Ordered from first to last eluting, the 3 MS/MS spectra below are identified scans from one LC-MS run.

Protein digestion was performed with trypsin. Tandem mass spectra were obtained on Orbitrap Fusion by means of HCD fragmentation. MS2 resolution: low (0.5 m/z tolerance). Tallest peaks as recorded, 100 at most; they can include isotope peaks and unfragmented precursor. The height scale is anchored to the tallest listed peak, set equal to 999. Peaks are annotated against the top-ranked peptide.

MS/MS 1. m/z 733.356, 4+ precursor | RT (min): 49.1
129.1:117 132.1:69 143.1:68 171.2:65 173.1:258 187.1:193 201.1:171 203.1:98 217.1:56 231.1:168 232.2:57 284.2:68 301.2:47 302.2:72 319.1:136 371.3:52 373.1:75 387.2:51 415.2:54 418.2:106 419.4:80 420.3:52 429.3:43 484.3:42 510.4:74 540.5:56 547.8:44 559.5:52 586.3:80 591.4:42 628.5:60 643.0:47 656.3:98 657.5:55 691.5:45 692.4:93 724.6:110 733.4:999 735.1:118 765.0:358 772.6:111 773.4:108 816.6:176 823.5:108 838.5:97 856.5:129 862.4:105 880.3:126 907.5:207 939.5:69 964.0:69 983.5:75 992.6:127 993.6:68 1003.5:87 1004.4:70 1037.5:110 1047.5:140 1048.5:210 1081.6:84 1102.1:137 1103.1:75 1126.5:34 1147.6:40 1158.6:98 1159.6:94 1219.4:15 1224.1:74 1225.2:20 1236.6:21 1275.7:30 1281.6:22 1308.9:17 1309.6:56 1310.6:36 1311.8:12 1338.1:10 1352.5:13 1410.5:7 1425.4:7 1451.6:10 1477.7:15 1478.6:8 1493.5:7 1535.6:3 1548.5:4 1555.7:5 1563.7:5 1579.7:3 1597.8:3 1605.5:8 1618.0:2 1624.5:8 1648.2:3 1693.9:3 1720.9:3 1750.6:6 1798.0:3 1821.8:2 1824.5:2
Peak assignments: y4 at 510.4, y15^2 at 880.3, y18^2 +SNI at 1037.5, y18^3 at 692.4, y19^2 +E at 1102.1, y20^2 +I at 1158.6, y21^2 +M at 1224.1, y21^3 at 816.6, y23^2 +GL at 1309.6, b2 +SI at 201.1, b4 +IG at 371.3, b5 +L at 484.3, b8^2 +MIE at 429.3, b11^2 +SNI at 586.3, y1-18 at 129.1, y8-17 at 1003.5, b14-17 at 1477.7, a2 at 173.1, y8-17+i at 1004.4, b14-17+i at 1478.6
Candidates, best first:
1. SIIGLMIESNIHEGNQSSEQPRSEM[+15.9949]K: 90%

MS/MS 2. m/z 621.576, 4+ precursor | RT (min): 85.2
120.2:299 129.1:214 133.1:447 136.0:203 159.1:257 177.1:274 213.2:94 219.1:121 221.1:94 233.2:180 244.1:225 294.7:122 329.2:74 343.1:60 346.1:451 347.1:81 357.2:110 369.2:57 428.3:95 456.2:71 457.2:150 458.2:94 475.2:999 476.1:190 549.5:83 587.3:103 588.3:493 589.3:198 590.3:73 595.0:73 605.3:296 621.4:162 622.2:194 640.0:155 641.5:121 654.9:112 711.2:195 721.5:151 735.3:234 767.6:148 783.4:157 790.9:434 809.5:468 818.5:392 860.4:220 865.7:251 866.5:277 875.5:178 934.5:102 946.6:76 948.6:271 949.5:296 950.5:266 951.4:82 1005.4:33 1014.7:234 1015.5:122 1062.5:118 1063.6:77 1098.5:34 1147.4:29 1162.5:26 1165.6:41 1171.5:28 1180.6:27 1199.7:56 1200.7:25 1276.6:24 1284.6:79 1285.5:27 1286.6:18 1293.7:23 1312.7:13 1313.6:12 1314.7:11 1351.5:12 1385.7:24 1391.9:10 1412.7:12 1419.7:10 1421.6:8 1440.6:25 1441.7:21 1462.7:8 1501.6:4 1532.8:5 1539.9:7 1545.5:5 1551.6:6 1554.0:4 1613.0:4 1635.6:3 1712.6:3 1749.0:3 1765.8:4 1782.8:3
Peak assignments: y3 +NGR at 346.1, y4 +E at 475.2, y5 +I at 588.3, y5^2 at 294.7, y6 +F at 735.3, y8 +TL at 949.5, y9 +L at 1062.5, y10 +H at 1199.7, y11 +W at 1385.7, y14^2 +DDN at 865.7, y17^2 +KGI at 1014.7, y20^3 +GWV at 790.9, b3 +IGW at 357.2, b4 +V at 456.2, b6 +KG at 641.5, b10 at 1098.5, b11 +W at 1284.6, b12 +H at 1421.6, b12^2 at 711.2, b14^2 +LT at 818.5, b16^2 +LF at 948.6, y4-18 at 457.2, b14-18^2 at 809.5, imm(F) at 120.2, imm(W) at 159.1, y4+i at 476.1, y5+i at 589.3, y9+i at 1063.6, y10+i at 1200.7, b11+i at 1285.5
Candidates, best first:
1. IGWVKGIDDNWHLTLFIENGR: 99%

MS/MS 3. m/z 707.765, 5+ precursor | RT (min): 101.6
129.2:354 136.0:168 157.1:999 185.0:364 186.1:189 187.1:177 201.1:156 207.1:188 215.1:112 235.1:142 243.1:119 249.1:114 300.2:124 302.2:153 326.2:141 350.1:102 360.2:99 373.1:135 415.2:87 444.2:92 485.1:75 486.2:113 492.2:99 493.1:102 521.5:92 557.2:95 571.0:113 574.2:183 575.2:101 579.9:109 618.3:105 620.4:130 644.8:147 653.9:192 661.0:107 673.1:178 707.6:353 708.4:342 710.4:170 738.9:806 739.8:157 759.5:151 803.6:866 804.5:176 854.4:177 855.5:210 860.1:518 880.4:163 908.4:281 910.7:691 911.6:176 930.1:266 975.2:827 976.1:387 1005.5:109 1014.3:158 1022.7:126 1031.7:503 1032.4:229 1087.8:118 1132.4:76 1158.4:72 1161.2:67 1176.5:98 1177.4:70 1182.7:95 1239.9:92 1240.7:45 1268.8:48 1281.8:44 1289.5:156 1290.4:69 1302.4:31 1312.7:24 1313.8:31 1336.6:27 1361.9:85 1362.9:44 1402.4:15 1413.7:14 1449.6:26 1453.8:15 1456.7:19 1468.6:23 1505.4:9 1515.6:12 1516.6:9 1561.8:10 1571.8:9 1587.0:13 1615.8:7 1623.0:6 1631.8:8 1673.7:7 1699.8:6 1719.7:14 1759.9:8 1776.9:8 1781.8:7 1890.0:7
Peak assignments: y4 at 492.2, y10^2 at 618.3, y11^2 +A at 653.9, y12^2 +L at 710.4, y13^2 +G at 738.9, y14^2 +E at 803.6, y15^2 +L at 860.1, y16^2 +T at 910.7, y17^2 +E at 975.2, y18^2 +L at 1031.7, y22^2 at 1239.9, y24^2 +PF at 1361.9, y24^3 at 908.4, b2 +AI at 185.0, b3 +D at 300.2, b4 +D at 415.2, b5 +A at 486.2, b6 +A at 557.2, y18-18^2 at 1022.7, a2 or y1-18 at 157.1, imm(Y) at 136.0
Candidates, best first:
1. AIDDAAAGKPFDTSLLETLEGLAHRGYTEGFLR: 99%